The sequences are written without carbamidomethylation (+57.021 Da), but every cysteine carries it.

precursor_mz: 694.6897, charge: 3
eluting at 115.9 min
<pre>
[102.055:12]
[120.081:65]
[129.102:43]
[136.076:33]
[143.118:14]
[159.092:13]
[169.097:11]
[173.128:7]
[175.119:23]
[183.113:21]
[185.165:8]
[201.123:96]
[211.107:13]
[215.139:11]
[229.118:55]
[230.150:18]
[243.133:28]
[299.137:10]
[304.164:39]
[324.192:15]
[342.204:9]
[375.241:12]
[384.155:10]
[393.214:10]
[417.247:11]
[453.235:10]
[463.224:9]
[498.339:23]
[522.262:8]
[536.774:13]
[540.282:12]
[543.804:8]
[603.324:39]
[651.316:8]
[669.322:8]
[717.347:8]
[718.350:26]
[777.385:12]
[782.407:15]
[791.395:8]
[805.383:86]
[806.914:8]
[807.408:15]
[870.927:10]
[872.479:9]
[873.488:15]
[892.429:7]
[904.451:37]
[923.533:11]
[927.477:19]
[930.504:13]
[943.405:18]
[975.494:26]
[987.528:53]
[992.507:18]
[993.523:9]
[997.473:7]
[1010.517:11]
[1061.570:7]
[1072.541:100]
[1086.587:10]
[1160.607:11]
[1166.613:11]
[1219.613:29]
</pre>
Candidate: EVLEYTKFPAVSDWLER - firm
Monoisotopic mass: 2081.0470 Da
Share of listed intensity explained: 69%
Bond coverage: 12 of 16
Neutral mass: 2081.047 Da
Order taken from the database: E1-V2, E4-K7
Fragment assignments: 175.119: y1, 304.164: y2, 417.247: y3, 603.324: y4, 718.350: y5, 805.383: y6, 904.451: y7, 975.494: y8, 1072.541: y9, 536.774: y9++, 1219.613: y10, 870.927: y14++, 927.477: y15++, 229.118: b2, 342.204: b3, 1010.517: b8, 211.107: b2-H2O, 324.192: b3-H2O, 453.235: b4-H2O, 717.347: b6-H2O, 992.507: b8-H2O, 1160.607: b10-H2O, 102.055: a1, 201.123: a2, 169.097: int. PA, 215.139: int. LE-CO, 230.150: int. TK, 243.133: int. LE, 393.214: int. YTK, 540.282: int. YTKF, 120.081: imm(F), 136.076: imm(Y), 159.092: imm(W)
Apparently also in the isolation window: VGFVGGM[+15.9949]DIPLIR/2 at m/z 695.39, with 498.339: y4, 873.488: y7, 930.504: y8, 987.528: y9

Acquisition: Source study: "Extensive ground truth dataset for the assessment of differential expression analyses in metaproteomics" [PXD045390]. The protease here was trypsin. Measured on Orbitrap Exploris 480 (HCD).